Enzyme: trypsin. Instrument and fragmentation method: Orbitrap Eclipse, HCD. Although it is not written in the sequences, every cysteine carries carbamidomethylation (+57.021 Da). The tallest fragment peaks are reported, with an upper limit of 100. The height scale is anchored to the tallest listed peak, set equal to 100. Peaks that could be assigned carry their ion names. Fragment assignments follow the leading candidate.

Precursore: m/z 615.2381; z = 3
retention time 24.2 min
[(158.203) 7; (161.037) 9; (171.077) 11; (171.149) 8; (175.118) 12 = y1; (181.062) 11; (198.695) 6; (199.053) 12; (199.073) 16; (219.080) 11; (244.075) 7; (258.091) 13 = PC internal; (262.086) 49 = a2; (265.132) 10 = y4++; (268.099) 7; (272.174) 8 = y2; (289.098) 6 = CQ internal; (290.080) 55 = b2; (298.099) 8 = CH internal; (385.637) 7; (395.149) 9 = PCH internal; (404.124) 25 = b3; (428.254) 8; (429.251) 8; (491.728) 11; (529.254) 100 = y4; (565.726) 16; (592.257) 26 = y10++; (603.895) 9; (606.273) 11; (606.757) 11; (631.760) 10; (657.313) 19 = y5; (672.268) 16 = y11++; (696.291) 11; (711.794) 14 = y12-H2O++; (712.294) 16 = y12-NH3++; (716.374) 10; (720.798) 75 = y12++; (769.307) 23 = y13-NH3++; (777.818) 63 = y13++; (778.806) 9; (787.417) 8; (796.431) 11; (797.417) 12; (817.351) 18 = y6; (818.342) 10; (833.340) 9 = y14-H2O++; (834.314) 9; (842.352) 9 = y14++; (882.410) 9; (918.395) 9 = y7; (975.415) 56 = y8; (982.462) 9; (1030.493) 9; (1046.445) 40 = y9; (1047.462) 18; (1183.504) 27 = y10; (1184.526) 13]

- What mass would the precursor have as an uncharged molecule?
  Result 1842.692 Da; calc: (m/z − 1.00728) × 3.

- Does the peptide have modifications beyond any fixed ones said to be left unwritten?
  Nope.

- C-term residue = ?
  Arginine (R)

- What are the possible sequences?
  1. CENPCHAGTCQPCPR	confident